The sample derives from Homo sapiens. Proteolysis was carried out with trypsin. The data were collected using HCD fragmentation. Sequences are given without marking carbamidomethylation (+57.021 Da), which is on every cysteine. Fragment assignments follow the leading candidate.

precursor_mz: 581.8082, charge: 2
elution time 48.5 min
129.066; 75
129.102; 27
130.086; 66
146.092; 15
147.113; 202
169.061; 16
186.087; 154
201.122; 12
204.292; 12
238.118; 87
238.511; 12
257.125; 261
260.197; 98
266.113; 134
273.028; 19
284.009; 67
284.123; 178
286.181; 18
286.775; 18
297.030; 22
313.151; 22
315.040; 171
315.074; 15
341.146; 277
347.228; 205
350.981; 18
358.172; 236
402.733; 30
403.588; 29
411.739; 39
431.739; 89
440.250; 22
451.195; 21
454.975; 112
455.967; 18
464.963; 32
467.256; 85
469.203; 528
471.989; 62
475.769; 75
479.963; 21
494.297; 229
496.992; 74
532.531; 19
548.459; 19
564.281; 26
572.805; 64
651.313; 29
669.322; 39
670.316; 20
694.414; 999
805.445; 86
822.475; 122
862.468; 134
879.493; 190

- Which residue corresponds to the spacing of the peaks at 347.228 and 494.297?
  Measured gap 147.069 versus residue mass 147.068: a match to phenylalanine (F).

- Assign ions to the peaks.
  147.113,y1 +K
260.197,y2 +I
347.228,y3 +S
494.297,y4 +F
694.414,y6 +LS
822.475,y7 +Q
411.739,y7++
879.493,y8 +G
440.250,y8++
475.769,y9++ +A
284.123,b3 +[Gln->pyro-Glu]-QTA
341.146,b4 +G
469.203,b5 +Q
669.322,b7 +LS
129.102,y1-H2O
130.086,y1-NH3
805.445,y7-NH3
402.733,y7-H2O++
862.468,y8-NH3
431.739,y8-NH3++
467.256,y9-NH3++
266.113,b3-H2O
451.195,b5-H2O
564.281,b6-H2O
651.313,b7-H2O
313.151,a4
572.805,precursor-H2O++
129.066,int AG
186.087,int GQ
201.122,int LS
257.125,int AGQ
358.172,int TAGQ

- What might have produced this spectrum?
  [Gln->pyro-Glu]-QTAGQLSFSIK
Confidence: confident

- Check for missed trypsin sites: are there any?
  No site was missed.